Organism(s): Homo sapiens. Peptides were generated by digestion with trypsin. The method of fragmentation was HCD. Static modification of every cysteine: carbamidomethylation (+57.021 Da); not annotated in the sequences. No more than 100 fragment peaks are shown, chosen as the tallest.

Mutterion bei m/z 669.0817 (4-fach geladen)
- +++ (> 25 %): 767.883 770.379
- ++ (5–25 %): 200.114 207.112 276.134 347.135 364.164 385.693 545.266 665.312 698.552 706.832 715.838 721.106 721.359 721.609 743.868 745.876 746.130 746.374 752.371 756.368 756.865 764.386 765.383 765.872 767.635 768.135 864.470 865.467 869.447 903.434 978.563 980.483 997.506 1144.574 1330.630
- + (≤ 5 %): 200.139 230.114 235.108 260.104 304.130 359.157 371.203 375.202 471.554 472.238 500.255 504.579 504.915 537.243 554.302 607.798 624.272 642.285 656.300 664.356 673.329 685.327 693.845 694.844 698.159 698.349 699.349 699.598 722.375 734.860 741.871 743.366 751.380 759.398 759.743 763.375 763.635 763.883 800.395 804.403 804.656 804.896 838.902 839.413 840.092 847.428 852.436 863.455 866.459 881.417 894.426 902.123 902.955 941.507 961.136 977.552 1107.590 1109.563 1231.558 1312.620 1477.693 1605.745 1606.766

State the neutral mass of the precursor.
2672.298 Da [(m/z − 1.00728) × 4].

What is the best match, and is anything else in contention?
(carb)-RKPEGGPSFSQDTVFQVPQSSHSK (almost certain)

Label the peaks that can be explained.
200.114 b1; 207.112 int. SF-CO; 235.108 int. SF; 276.134 int. FQ; 371.203 y3; 375.202 int. VFQ; 385.693 y7 2+; 500.255 b9 2+; 537.243 int. PQSSH; 545.266 y5; 554.302 b4; 607.798 b11 2+; 624.272 int. PQSSHS; 656.300 y6-NH3; 665.312 b12 2+; 673.329 y6; 706.832 b13-H2O 2+; 715.838 b13 2+; 721.359 y13-H2O 2+; 752.371 y7-H2O; 756.368 b14-H2O 2+; 756.865 b14-NH3 2+; 770.379 y7; 838.902 b15 2+; 852.436 b8; 869.447 y8; 894.426 b16-NH3 2+; 980.483 y9-NH3; 997.506 y9; 1144.574 y10

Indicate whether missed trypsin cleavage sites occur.
Missed cleavages: 1; C-terminal to R1.